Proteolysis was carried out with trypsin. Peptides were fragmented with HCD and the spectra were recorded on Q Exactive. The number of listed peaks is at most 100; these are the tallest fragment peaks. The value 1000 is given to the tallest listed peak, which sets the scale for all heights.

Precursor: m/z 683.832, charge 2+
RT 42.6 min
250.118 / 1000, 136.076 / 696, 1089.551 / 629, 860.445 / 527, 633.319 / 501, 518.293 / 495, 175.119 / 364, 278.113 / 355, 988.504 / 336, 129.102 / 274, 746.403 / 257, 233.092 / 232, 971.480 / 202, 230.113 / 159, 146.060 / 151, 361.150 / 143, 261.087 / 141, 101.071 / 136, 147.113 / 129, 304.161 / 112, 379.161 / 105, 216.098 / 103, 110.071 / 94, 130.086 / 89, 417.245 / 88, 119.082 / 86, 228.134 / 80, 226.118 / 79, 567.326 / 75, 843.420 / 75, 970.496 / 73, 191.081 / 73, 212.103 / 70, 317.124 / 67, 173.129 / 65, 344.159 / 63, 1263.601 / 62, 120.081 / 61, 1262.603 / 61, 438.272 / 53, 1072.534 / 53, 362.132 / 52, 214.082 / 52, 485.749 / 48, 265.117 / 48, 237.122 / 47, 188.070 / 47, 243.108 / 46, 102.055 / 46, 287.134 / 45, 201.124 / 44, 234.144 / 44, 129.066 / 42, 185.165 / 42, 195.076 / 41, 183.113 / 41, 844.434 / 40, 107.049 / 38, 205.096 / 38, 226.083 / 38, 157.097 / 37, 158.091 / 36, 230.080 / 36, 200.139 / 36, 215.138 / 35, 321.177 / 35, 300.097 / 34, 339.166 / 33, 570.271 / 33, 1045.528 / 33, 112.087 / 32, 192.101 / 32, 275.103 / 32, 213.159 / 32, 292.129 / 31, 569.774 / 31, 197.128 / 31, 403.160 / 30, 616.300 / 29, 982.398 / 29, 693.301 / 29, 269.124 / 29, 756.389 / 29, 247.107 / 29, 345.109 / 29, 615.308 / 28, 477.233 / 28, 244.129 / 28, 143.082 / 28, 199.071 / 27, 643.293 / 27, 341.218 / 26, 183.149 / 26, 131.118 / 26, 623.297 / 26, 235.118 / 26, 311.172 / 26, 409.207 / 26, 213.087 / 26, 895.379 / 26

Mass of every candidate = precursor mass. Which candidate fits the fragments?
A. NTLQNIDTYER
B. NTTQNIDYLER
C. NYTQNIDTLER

(C)
Matches (b and y ions) = 3 for A, 4 for B and 11 for C.

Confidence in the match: 0.99
Peaks accounted for:
101.071,immonium Q
102.055,immonium E
112.087,immonium R-NH3
136.076,immonium Y
158.091,y(1)-NH3
175.119,y(1)
197.128,TL-H2O internal
200.139,NI-CO internal
212.103,TQ-H2O internal
215.138,TL internal
228.134,NI internal
230.113,TQ internal
237.122,YT-CO internal
243.108,QN internal
247.107,YT-H2O internal
250.118,a(2)
261.087,b(2)-NH3
265.117,YT internal
278.113,b(2)
287.134,y(2)-NH3
304.161,y(2)
344.159,TQN internal
361.150,b(3)-H2O
362.132,b(3)-NH3
379.161,b(3)
417.245,y(3)
485.749,y(8)-H2O++
518.293,y(4)
615.308,y(5)-H2O
633.319,y(5)
746.403,y(6)
843.420,y(7)-NH3
860.445,y(7)
970.496,y(8)-H2O
971.480,y(8)-NH3
988.504,y(8)
1072.534,y(9)-NH3
1089.551,y(9)